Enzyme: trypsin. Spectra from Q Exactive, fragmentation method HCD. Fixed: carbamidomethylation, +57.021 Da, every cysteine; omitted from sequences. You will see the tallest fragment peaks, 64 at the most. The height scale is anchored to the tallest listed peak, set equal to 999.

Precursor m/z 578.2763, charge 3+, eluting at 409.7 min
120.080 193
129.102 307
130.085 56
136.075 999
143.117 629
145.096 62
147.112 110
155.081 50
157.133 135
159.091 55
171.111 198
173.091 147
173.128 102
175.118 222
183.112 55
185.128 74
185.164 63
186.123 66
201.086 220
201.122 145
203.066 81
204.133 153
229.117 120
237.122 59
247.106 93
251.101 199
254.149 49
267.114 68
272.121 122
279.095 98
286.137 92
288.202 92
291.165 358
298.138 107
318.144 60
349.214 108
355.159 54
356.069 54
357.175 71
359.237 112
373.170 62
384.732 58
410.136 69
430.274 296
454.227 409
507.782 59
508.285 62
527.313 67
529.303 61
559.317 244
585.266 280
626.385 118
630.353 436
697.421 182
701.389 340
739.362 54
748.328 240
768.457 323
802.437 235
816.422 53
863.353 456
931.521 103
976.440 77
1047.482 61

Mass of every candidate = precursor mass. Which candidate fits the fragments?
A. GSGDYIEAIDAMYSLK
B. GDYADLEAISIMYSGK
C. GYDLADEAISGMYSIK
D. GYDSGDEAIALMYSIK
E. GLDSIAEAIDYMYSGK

The answer is E, GLDSIAEAIDYMYSGK.

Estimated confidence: 99%
Fragment assignments:
147.112: y1
204.133: y2
291.165: y3
454.227: y4
585.266: y5
748.328: y6
863.353: y7
976.440: y8
1047.482: y9
171.111: b2
286.137: b3
373.170: b4
129.102: y1-H2O
130.085: y1-NH3
186.123: y2-H2O
355.159: b4-H2O
739.362: b8-H2O
143.117: a2
157.133: int. IA-CO
173.091: int. AE-CO
173.128: int. SI-CO
183.112: int. SI-H2O
185.128: int. IA
201.086: int. AE
201.122: int. SI
203.066: int. DS
229.117: int. LD
251.101: int. YS
272.121: int. AEA
279.095: int. DY
410.136: int. DYM
136.075: immonium Y
Apparently also in the isolation window: KADVIVAAYTAAEAALR, 3+, precursor 578.33. Ions: y1 175.118, y2 288.202, y3 359.237, y4 430.274, b5 527.313, y5 559.317, b6 626.385, y6 630.353, b7 697.421, y7 701.389, b8 768.457, y8 802.437, b9 931.521